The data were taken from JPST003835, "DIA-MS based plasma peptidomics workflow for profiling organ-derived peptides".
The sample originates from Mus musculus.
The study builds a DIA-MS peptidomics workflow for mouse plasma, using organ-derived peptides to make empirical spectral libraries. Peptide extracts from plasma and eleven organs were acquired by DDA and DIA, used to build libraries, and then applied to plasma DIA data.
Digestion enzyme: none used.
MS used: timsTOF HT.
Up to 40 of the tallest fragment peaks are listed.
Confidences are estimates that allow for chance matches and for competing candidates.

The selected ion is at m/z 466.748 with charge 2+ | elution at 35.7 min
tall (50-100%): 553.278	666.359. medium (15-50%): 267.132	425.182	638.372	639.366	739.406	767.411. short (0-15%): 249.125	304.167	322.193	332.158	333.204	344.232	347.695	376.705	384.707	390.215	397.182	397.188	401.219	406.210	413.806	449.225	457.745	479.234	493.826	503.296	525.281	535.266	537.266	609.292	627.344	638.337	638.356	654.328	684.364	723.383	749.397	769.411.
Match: KGYGFITF (favoured, 70%); or NKYFLTF (outside chance, 25%)
The evidence is split between these peptides.
Marked peaks, taking the likeliest candidate: 666.359 b6 | 553.278 b5 | 767.411 b7 | 638.372 a6 | 267.132 y2 | 425.182 int GYGF | 525.281 a5 | 406.210 b4 | 535.266 b5-H2O | 457.745 p-H2O++ | 332.158 b3-NH3 | 749.397 b7-H2O | 249.125 y2-H2O